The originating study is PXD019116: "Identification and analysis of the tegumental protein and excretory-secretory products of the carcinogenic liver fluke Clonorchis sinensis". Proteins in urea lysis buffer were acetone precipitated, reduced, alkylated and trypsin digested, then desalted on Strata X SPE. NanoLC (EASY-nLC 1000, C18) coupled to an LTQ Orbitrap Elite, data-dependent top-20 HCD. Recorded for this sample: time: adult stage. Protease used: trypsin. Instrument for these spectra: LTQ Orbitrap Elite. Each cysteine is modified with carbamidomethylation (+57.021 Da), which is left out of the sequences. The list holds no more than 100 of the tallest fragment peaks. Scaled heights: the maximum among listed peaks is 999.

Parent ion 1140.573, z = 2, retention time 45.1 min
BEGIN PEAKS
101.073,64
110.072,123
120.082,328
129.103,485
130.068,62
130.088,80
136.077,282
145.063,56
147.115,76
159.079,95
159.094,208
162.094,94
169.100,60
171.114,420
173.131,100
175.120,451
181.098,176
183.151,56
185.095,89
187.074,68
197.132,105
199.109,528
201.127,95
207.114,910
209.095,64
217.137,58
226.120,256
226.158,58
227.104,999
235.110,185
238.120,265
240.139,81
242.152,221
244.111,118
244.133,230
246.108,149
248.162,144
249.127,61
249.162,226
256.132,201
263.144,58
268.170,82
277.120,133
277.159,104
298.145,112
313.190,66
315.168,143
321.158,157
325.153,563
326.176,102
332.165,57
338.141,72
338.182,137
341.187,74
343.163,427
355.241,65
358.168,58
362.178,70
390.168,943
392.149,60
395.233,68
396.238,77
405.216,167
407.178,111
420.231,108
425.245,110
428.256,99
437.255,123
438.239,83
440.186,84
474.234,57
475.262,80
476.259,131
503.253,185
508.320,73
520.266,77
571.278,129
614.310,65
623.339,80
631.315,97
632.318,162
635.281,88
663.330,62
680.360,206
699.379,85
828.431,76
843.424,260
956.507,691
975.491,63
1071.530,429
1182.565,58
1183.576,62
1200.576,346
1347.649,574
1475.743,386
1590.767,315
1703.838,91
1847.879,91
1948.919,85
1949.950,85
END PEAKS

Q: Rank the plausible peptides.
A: SFPTGSIDKFEDIYGWVYR
Probability: 99%

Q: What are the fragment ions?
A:
- 120.08: imm(F)
- 136.08: imm(Y)
- 159.09: imm(W)
- 175.12: y1
- 207.11: a2
- 235.11: b2
- 238.12: internal-PTG-H2O
- 246.11: internal-TGS
- 256.13: internal-PTG
- 321.16: y2-NH3
- 332.17: b3
- 338.18: y2
- 343.16: internal-PTGS
- 392.15: internal-FED
- 405.22: internal-KFE
- 420.23: y3-NH3
- 437.26: y3
- 571.28: internal-PTGSID
- 623.34: y4
- 663.33: y5-NH3
- 680.36: y5
- 843.42: y6
- 956.51: y7
- 1071.53: y8
- 1182.57: y9-H2O
- 1183.58: y9-H2O 13C
- 1200.58: y9
- 1347.65: y10
- 1475.74: y11
- 1590.77: y12
- 1703.84: y13
- 1847.88: y15